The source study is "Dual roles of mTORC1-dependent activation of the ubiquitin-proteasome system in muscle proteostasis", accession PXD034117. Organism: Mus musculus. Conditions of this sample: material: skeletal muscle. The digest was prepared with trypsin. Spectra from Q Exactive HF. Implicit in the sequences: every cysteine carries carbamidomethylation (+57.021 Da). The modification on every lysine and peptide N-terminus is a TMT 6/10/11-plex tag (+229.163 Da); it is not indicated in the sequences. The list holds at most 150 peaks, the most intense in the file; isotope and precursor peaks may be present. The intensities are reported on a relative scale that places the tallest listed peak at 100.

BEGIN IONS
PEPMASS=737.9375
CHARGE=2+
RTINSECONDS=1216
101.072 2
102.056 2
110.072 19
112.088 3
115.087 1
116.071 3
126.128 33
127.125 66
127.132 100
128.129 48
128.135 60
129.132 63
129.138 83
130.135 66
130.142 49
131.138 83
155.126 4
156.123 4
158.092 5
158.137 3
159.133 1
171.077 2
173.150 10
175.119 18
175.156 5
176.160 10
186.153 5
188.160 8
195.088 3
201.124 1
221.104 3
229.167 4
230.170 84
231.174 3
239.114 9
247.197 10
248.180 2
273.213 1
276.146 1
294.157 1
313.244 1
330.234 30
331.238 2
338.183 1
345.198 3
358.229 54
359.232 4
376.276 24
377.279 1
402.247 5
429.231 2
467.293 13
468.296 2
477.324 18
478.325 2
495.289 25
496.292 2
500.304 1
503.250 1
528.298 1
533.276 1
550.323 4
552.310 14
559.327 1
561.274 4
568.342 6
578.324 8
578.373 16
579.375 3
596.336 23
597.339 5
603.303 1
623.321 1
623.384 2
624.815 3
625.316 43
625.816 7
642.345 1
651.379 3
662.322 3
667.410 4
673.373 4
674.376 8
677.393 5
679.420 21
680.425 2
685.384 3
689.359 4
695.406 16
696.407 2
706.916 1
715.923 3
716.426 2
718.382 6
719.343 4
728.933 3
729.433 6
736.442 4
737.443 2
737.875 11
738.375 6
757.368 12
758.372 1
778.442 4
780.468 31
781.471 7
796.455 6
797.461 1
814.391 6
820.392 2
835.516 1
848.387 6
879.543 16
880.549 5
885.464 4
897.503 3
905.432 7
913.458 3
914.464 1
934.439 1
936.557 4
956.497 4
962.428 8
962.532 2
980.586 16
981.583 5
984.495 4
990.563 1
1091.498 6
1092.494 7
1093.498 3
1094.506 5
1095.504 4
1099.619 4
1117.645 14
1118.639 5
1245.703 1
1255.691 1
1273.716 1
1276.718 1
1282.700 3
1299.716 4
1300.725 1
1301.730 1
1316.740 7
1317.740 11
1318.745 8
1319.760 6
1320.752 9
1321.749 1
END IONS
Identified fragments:
- y1 +K, 376.28
- y2 +T, 477.32
- y3 +T, 578.37
- y4 +T, 679.42
- y5 +T, 780.47
- y6 +V, 879.54
- y7 +T, 980.59
- y8 +H, 1117.65
- y8++, 559.33
- b1 +Q, 358.23
- b2 +H, 495.29
- b3 +T, 596.34
- b4 +V, 695.41
- b5 +T, 796.46
- b6 +T, 897.50
- y8-H2O++, 550.32
- b3-H2O, 578.32
- b4-H2O, 677.39
- b5-H2O, 778.44
- a1, 330.23
- a2, 467.29
- a3, 568.34
- a4, 667.41
- precursor-H2O++, 728.93
- internal TV, 201.12
- internal HT-H2O, 221.10
- internal HT, 239.11
- internal HTV, 338.18
- Q immonium, 101.07
- H immonium, 110.07
- whole tag, 230.17
- tag reporter, 126.13
- tag reporter, 127.13
- tag reporter, 127.13
- tag reporter, 128.13
- tag reporter, 128.14
- tag reporter, 129.13
- tag reporter, 129.14
- tag reporter, 130.14
- tag reporter, 130.14
- tag reporter, 131.14
- whole tag isotope, 231.17
- a1 isotope, 331.24
- b1 isotope, 359.23
- y1 isotope, 377.28
- a2 isotope, 468.30
- y2 isotope, 478.33
- b2 isotope, 496.29
- y3 isotope, 579.38
- b3 isotope, 597.34
- y4 isotope, 680.43
- b4 isotope, 696.41
- y5 isotope, 781.47
- b5 isotope, 797.46
- y6 isotope, 880.55
- y7 isotope, 981.58
- y8 isotope, 1118.64
Candidate sequences:
  QHTVTTTTK: confident
Elemental formula: C58[13C]8H113N15[15N]2O20; Calculated monoisotopic mass: 1473.8557 Da; Mass error: +3.2 ppm; Share of listed intensity explained: 74%; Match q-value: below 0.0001; Organism: Mus musculus; Neutral mass: 1473.860 Da